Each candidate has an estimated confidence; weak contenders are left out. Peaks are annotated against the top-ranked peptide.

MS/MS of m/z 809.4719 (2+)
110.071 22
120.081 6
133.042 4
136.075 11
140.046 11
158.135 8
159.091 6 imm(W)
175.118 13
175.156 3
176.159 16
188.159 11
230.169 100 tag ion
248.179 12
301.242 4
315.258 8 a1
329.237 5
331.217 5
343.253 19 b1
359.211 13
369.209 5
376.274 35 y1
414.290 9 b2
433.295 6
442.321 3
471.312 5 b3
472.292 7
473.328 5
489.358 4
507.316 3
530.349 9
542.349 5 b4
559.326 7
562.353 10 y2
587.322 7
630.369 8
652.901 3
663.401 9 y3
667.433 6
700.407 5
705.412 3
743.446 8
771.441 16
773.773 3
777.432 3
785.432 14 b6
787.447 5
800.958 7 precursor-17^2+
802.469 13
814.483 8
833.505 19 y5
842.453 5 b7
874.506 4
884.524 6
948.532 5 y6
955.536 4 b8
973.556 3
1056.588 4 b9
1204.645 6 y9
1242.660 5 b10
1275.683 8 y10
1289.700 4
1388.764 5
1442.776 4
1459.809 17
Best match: (+229.16)-LAGAQDGLTWK(+229.16) (confidence 0.99)
Formula: C68[13C]8H122N16[15N]2O20; Explained intensity: 46%; Cleavages seen: 10 of 10; Stretches of unproven order: none

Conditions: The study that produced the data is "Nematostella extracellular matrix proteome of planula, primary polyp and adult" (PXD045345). Sample source (organism): Nematostella vectensis. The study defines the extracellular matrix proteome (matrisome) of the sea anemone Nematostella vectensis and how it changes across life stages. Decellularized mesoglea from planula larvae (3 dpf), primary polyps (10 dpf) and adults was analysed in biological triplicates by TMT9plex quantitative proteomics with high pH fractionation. Conditions of this sample: material: decellularized mesoglea (extracellular matrix). Protease for the digest: trypsin. MS used: Q Exactive.